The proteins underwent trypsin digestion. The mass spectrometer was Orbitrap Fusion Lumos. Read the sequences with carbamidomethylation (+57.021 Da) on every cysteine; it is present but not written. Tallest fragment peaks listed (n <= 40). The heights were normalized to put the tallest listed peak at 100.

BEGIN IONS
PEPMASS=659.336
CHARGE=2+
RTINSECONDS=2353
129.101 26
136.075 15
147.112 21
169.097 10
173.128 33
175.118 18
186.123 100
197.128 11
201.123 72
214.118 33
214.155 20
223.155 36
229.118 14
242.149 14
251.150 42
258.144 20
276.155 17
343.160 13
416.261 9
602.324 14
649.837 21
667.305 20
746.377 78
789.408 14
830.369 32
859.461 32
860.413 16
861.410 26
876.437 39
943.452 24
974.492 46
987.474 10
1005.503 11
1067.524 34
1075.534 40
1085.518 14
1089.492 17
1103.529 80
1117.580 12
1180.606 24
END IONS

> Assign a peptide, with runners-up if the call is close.
HLEDTAYLVEK (99%)

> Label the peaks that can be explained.
147.112 -> y1 +K; 276.155 -> y2 +E; 1067.524 -> y9; 1180.606 -> y10 +L; 251.150 -> b2 +HL; 667.305 -> b6; 830.369 -> b7 +Y; 943.452 -> b8 +L; 129.101 -> y1-H2O; 258.144 -> y2-H2O; 223.155 -> a2; 136.075 -> imm Y

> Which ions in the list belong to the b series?
b2, b6, b7 and b8.

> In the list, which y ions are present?
y1, y2, y9 and y10.

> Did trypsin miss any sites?
None.

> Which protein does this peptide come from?
Clusterin-like protein 1 (CLUL1, Q15846), residues 367 to 377.